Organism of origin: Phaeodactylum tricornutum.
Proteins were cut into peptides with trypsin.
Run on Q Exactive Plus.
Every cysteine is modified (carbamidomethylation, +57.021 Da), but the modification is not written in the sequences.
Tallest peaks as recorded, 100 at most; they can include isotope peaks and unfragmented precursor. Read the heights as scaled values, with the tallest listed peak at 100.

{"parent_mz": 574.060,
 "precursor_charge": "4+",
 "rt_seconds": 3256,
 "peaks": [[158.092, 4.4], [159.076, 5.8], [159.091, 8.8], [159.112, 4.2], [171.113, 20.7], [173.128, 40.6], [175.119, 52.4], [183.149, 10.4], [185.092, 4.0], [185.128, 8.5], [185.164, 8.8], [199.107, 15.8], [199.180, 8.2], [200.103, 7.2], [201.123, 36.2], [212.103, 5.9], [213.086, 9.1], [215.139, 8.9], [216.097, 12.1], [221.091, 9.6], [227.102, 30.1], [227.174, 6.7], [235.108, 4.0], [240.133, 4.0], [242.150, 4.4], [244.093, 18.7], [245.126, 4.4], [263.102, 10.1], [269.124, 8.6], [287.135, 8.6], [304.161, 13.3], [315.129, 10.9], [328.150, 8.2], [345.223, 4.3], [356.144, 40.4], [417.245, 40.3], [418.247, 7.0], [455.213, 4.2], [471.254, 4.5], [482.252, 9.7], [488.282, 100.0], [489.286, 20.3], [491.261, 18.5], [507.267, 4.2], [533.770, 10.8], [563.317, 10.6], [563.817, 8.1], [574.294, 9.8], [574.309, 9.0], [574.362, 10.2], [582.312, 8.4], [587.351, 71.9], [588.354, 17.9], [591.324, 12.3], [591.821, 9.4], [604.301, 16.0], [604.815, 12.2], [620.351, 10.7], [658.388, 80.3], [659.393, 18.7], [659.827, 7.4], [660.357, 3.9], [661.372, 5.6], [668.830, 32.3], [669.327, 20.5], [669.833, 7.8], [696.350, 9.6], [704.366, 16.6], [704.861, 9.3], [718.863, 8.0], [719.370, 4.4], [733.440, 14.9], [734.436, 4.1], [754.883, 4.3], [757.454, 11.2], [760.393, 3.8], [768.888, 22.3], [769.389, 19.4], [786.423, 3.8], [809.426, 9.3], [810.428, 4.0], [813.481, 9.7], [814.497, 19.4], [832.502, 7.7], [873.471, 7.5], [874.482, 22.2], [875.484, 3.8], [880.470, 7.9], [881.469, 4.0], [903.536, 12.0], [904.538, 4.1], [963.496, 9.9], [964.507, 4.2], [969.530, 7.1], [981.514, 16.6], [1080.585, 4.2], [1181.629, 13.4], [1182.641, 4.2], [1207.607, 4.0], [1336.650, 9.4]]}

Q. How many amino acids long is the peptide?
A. The peptide is 21 residues long.

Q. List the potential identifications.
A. VTPEKGFHIATPEEVAVALER - 0.99

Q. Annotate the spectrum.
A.
158.092,y1-17
171.113,internal-VA
173.128,a2
175.119,y1
185.128,internal-IA
199.107,internal-TP
201.123,b2
227.102,internal-PE
242.150,internal-AVA
287.135,y2-17
304.161,y2
328.150,internal-TPE
356.144,internal-PEE
417.245,y3
418.247,y3 isotope
455.213,internal-PEEV
471.254,y4-17
488.282,y4
489.286,y4 isotope
582.312,b11-18^2
587.351,y5
588.354,y5 isotope
591.324,b11^2
591.821,b11^2 isotope
658.388,y6
659.393,y6 isotope
696.350,internal-PEKGFH
704.366,b13^2
704.861,b13^2 isotope
757.454,y7
768.888,b14^2
769.389,b14^2 isotope
1080.585,b10
1181.629,b11
1182.641,b11 isotope

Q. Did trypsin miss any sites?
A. Missed cleavage count: 1; located after K5.

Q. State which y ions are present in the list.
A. y1, y2, y3, y4, y5, y6 and y7.